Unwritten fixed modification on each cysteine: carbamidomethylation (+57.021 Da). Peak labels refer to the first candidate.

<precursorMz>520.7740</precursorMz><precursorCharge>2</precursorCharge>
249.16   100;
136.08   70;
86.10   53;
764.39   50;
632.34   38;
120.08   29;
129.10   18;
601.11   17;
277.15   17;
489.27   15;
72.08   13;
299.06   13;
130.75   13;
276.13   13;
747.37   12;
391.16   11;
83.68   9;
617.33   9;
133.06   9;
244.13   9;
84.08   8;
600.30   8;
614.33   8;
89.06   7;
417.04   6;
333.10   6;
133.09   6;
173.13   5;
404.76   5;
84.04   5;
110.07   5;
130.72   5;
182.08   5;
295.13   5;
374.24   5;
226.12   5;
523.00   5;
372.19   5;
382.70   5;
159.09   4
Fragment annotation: 249.16: a2+ | 136.08: imm. Y | 86.10: imm. L/I | 764.39: y6+ | 120.08: imm. F | 277.15: b2+ | 489.27: y4+ | 276.13: int FQ | 747.37: y6-NH3+ | 391.16: int FQD | 617.33: y5+ | 133.06: y1+ | 244.13: int DK | 84.08: imm. K-NH3 | 600.30: y5-NH3+ | 84.04: imm. Q-NH3 | 374.24: y3+ | 372.19: int QDK | 382.70: y6++
Candidates, best first:
1. YIFQDKIN, 99%
Chemical formula: C49H73N11O14 | Monoisotopic mass: 1039.5338 Da | Precursor mass error: -0.4 ppm | Intensity explained: 68%

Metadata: The sample material stems from Homo sapiens. The study profiles MHC class I-presented peptides of human induced pluripotent stem cells to find pluripotency-associated peptides that could serve as shared tumor-specific antigens. Three iPSC lines were analysed either untreated or after interferon gamma treatment to raise MHC-I levels, each in two technical injections. Conditions of this sample: strain: Fibro-iPSC; material: cells; treatment: untreated; extract: MHC class I immunoprecipitation (W6/32). Prep note: protease digestion skipped. MS instrument: Q Exactive HF.